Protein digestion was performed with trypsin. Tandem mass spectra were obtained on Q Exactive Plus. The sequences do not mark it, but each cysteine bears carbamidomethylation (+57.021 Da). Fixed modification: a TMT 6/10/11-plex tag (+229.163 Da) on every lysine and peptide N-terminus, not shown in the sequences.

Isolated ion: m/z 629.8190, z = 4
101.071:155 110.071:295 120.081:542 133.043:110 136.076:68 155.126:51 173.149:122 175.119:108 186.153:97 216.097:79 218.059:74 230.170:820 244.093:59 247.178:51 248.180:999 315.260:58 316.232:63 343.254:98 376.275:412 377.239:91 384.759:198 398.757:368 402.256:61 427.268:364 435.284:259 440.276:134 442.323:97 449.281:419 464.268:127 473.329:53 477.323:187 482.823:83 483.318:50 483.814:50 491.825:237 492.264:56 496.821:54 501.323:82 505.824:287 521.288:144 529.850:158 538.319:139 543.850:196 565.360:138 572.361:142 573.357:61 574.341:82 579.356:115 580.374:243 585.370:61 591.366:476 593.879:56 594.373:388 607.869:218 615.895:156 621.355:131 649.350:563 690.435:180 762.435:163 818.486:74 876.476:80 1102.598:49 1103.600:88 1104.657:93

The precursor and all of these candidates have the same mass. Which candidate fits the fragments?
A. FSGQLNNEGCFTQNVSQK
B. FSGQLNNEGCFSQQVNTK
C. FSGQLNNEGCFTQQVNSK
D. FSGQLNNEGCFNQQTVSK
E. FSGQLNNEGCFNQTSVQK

B, peptide FSGQLNNEGCFSQQVNTK.

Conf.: 99%
Peaks accounted for:
101.071  imm(Q)
120.081  imm(F)
133.043  imm(C(cam))
230.170  cleaved tag
376.275  y1+
377.239  b1+
464.268  b2+
477.323  y2+
521.288  b3+
573.357  y3-H2O+
574.341  y3-NH3+
591.366  y3+
621.355  a4+
649.350  b4+
690.435  y4+
762.435  b5+
818.486  y5+
876.476  b6+